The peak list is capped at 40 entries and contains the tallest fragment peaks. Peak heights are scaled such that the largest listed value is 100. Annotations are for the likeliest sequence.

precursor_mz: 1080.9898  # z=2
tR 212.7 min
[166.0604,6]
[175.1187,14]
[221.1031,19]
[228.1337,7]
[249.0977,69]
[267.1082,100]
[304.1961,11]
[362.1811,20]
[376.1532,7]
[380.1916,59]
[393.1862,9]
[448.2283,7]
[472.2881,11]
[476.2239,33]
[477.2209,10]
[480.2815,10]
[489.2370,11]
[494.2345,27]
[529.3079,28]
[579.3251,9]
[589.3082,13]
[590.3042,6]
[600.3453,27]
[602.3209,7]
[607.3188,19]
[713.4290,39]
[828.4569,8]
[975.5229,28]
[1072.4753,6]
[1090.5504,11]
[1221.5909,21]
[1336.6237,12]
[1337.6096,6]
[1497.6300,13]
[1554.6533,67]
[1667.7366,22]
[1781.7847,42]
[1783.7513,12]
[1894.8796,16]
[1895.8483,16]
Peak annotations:
y1+ +R 175.1187
y4+ +PSI 472.2881
y5+ +G 529.3079
y6+ +A 600.3453
y7+ +I 713.4290
y8+ +D 828.4569
y9+ +F 975.5229
y10+ +D 1090.5504
y11+ +M 1221.5909
y12+ +D 1336.6237
y13+ +C[Carboxymethyl] 1497.6300
y14+ +G 1554.6533
y15+ +L 1667.7366
y16+ +N 1781.7847
y17+ +I 1894.8796
b2+ +EH 267.1082
b3+ +I 380.1916
b4+ +N 494.2345
b5+ +L 607.3188
b2-H2O+ 249.0977
b3-H2O+ 362.1811
b4-H2O+ 476.2239
b5-H2O+ 589.3082
a5+ 579.3251
p-NH3++ 1072.4753
internal-IN 228.1337
Peptide candidates:
- EHINLGC[Carboxymethyl]DMDFDIAGPSIR [0.99]
PTMs: carboxymethylation on C7; Elemental formula: C91H141N25O32S2; Monoisotopic mass: 2159.9616 Da; Intensity explained: 84%; Backbone bonds with an ion: 15 of 18; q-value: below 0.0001; From protein: Non-selective voltage-gated ion channel VDAC1 (VDAC1, A0A8I3W4L6); Location: 169-187; Precursor neutral mass: 2159.965 Da; Order taken from the database: E1-H2, P16-I18

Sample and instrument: The study's record names Callithrix jacchus and Mus musculus. Recorded for this sample: health: normal; time: adult; extract: postsynaptic density fraction. The enzyme used for digestion was trypsin. Note that the data were acquired on Q Exactive HF-X with HCD fragmentation.